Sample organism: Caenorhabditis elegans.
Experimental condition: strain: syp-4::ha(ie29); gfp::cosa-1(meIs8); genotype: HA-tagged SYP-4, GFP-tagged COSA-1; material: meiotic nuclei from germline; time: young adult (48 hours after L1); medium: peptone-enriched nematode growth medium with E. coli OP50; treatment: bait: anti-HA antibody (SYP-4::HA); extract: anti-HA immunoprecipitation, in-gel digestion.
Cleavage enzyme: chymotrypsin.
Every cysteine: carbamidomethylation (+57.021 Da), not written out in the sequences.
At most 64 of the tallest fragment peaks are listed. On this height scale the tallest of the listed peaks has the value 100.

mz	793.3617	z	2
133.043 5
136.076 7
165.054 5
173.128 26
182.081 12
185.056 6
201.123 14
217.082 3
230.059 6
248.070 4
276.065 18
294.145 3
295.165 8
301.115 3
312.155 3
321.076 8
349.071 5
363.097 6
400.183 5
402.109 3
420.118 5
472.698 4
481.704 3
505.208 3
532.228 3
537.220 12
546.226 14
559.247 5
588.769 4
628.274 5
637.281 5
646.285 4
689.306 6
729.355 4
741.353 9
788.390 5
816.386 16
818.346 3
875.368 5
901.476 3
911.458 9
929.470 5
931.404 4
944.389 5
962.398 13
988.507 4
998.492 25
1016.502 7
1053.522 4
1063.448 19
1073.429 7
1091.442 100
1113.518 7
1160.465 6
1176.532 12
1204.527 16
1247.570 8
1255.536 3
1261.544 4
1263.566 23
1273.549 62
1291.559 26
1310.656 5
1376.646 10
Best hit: CDSGIREGSEISIY (confidence 99%)
Mass error: -0.1 ppm | Cleavages seen: 12 of 13 | From protein: Propionyl-CoA carboxylase alpha chain, mitochondrial (pcca-1, Q19842) | Residues: 417-430 | Observed mass: 1584.709 Da | Peptide ends: one end was not made by the enzyme
Explained peaks: y1 (182.081), y2 (295.165), y9 (1053.522), y12 (1310.656), b2 (276.065), b3 (363.097), b4 (420.118), b6 (689.306), b7 (818.346), b8 (875.368), b9 (962.398), b9++ (481.704), b10 (1091.442), b10++ (546.226), b11 (1204.527), b12 (1291.559), b12++ (646.285), b4-H2O (402.109), b9-H2O (944.389), b9-H2O++ (472.698), b10-H2O (1073.429), b10-H2O++ (537.220), b12-H2O (1273.549), b12-H2O++ (637.281), a1 (133.043), a2 (248.070), a10 (1063.448), a11 (1176.532), a12 (1263.566), IS-CO internal (173.128), IS internal (201.123), SE internal (217.082), imm(Y) (136.076)